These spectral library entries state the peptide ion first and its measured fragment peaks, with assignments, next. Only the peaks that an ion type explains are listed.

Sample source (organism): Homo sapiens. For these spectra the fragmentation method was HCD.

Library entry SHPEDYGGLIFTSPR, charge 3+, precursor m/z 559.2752
110.072 27 imm(H)
120.081 177 imm(F)
136.076 45 imm(Y)
175.119 39 y(1)
221.129 36 int FT-CO
225.099 67 b(2)
227.103 18 int PE
233.165 60 int IF-CO
235.119 20 int HP
249.123 26 int FT
255.145 105 y(2)-NH3
261.159 30 int IF
272.172 54 y(2)
295.158 20 y(5)-H2O^2
304.163 23 y(5)^2
342.129 59 int PED
342.177 28 y(3)-NH3
351.700 22 y(6)-H2O^2
359.204 155 y(3)
393.656 20 b(7)^2
422.165 20 b(8)^2
442.241 17 y(4)-H2O
451.193 15 b(4)
460.251 467 y(4)
478.708 15 b(9)^2
505.190 19 int PEDY
548.210 16 b(5)-H2O
566.221 39 b(5)
589.310 85 y(5)-H2O
607.320 999 y(5)
619.235 41 int PEDYGG
702.397 15 y(6)-H2O
720.404 270 y(6)
729.288 44 b(6)
786.307 22 b(7)
815.338 28 a(8)
825.311 37 b(8)-H2O
843.326 430 b(8)
928.416 118 a(9)
938.391 42 b(9)-H2O
956.411 437 b(9)
1041.505 16 a(10)
1069.495 80 b(10)
Confidence: confident, 99%

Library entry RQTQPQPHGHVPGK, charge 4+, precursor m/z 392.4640
110.072 180 imm(H)
112.088 41 imm(R-NH3)
129.103 301 y(1)-H2O
130.087 102 y(1)-NH3
147.114 219 y(1)
184.607 112 b(3)-H2O^2
186.125 46 y(2)-H2O
198.125 120 int QP-CO
204.136 229 y(2)
207.126 38 int PH-CO
226.120 494 int QP
235.121 156 int PH
248.636 52 b(4)-H2O^2
268.142 45 b(2)-NH3
283.178 104 y(3)-H2O
285.169 249 b(2)
294.158 90 int GHV
301.189 999 y(3)
351.860 137 y(10)^3
358.222 52 a(3)
366.203 201 y(7)^2
368.207 218 b(3)-H2O
386.217 317 b(3)
400.255 78 y(4)
414.731 331 y(8)^2
429.201 147 int PHGH
431.215 108 int HGHV
470.252 212 y(9)-NH3^2
486.280 106 a(4)
496.262 38 b(4)-H2O
514.277 606 b(4)
527.289 152 y(10)^2
528.272 437 int PHGHV
584.293 50 b(10)^2
594.340 149 y(6)
654.313 44 int PQPHGH
828.458 351 y(8)
Confidence: confident, 99%

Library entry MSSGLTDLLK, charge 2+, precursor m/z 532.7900
129.103 302 y(1)-H2O
130.087 199 y(1)-NH3
147.114 347 y(1)
187.145 863 int LT-CO
191.086 999 a(2)
201.071 107 b(2)-H2O
215.140 154 int LT
217.083 73 int TD
219.081 450 b(2)
260.198 257 y(2)
288.103 200 b(3)-H2O
330.168 347 int LTD
373.283 435 y(3)
387.190 84 int GLTD
443.252 96 int LTDL
488.309 250 y(4)
589.359 696 y(5)
702.446 247 y(6)
759.465 511 y(7)
828.489 86 y(8)-H2O
846.498 968 y(8)
915.520 95 y(9)-H2O
933.530 837 y(9)
Confidence: confident, 99%

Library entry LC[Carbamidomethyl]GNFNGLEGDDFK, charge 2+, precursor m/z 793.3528
102.056 88 imm(E)
120.081 386 imm(F)
129.103 308 y(1)-H2O
130.086 154 y(1)-NH3
133.043 206 imm(C(cam))
147.113 438 y(1)
172.072 56 int GN
218.060 149 int C[Carbamidomethyl]G
246.128 376 a(2)
274.122 999 b(2)
294.182 662 y(2)
331.144 155 b(3)
332.103 355 int C[Carbamidomethyl]GN
409.210 252 y(3)
428.161 118 b(4)-NH3
445.189 179 b(4)
479.170 159 int C[Carbamidomethyl]GNF
575.228 56 b(5)-NH3
581.258 708 y(5)
592.259 106 b(5)
619.278 102 y(11)-H2O^2
692.287 133 y(6)-H2O
710.299 574 y(6)
728.301 238 y(13)-NH3^2
736.810 54 y(13)^2
823.377 164 y(7)
880.406 673 y(8)
977.422 146 y(9)-NH3
994.452 518 y(9)
1141.522 317 y(10)
1255.560 144 y(11)
1295.540 155 y(12)-NH3
1312.587 626 y(12)
Confidence: confident, 99%

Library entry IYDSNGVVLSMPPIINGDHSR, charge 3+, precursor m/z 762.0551
104.053 185 imm(M)
110.072 343 imm(H)
136.076 521 imm(Y)
175.119 118 y(1)
183.149 77 int PI-CO
185.165 255 int VL-CO
199.181 178 int II-CO
201.123 95 int LS
211.144 64 int PI
213.160 230 int VL
227.176 128 int II
249.160 230 a(2)
256.165 293 int GVV
277.155 72 b(2)
282.182 80 int VLS-H2O
300.193 76 int VLS
369.249 63 int GVVL
399.211 198 y(3)
504.767 134 y(9)^2
553.292 999 y(10)^2
685.300 151 y(6)
749.350 64 b(7)
798.385 170 y(7)
848.409 66 b(8)
961.499 204 b(9)
1008.520 290 y(9)
1105.575 634 y(10)
1236.626 68 y(11)
1323.641 138 y(12)
Confidence: confident, 99%